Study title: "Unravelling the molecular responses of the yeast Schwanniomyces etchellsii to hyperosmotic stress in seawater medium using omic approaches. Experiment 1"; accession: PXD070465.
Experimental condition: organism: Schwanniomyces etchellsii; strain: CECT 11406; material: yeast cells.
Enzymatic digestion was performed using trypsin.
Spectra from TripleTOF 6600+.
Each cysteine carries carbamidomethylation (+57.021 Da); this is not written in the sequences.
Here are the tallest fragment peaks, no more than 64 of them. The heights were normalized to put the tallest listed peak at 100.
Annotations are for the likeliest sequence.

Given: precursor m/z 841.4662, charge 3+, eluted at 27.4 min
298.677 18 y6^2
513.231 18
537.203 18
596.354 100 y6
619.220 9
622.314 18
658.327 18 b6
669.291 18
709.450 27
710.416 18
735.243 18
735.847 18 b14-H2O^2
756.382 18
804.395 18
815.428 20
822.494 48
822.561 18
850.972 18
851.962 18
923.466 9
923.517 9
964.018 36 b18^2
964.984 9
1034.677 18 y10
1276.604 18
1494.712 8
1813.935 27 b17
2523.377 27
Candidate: EDKTALADSLKNSDLVIIPAGVPR [tentative, 60%]; else something else [tentative, 40%]
Neutral mass: 2521.377 Da